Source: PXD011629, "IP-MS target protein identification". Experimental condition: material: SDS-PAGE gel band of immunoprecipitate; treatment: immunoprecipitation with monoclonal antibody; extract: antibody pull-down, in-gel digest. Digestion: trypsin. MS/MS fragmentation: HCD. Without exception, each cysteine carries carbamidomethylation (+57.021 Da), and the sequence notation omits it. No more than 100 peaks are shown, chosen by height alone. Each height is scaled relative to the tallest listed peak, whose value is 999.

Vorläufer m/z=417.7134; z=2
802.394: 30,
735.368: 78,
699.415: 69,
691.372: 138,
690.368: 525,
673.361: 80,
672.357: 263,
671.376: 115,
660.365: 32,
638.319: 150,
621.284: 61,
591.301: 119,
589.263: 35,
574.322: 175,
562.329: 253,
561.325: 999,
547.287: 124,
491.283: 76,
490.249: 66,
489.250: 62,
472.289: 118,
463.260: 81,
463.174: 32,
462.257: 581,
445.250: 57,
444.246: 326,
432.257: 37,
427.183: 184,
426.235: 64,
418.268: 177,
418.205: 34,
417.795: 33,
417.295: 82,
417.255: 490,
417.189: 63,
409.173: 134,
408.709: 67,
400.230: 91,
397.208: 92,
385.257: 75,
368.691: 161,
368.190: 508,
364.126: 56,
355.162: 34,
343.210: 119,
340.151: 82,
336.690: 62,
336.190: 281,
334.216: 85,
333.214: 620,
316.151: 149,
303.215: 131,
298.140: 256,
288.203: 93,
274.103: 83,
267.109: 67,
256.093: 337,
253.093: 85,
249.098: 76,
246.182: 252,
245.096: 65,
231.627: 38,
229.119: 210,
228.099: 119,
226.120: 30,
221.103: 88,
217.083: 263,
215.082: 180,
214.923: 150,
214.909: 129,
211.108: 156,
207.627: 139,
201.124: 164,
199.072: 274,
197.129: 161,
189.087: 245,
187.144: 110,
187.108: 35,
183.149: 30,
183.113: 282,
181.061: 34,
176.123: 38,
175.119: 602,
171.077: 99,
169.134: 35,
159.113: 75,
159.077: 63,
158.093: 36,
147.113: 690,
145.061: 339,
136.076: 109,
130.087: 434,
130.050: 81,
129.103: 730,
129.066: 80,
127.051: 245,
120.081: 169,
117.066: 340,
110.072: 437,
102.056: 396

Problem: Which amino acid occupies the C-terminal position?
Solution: K = lysine.

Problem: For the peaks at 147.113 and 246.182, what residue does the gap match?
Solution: Peak-to-peak difference 99.069; matches valine (V), residue mass 99.068.

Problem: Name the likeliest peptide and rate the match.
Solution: GSEVESVK
Match probability: 99%

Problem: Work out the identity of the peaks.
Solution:
147.113 y1 +K
246.182 y2 +V
333.214 y3 +S
462.257 y4 +E
561.325 y5 +V
690.368 y6 +E
145.061 b2 +GS
274.103 b3 +E
129.103 y1-H2O
130.087 y1-NH3
444.246 y4-H2O
672.357 y6-H2O
127.051 b2-H2O
256.093 b3-H2O
355.162 b4-H2O
117.066 a2
408.709 precursor-H2O++
298.140 int(SEV-H2O)
316.151 int(SEV)
102.056 imm(E)
334.216 y3 isotope
445.250 y4-H2O isotope
463.260 y4 isotope
562.329 y5 isotope
673.361 y6-H2O isotope
691.372 y6 isotope

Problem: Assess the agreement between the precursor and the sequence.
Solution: Calculation gives m/z 417.7138, hence an error of -1.0 ppm.

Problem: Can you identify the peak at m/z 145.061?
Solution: Ion b2 is the peak at m/z 145.061: the first 2 residues (GS), charge 1+.

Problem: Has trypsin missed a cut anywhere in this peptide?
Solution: No, none.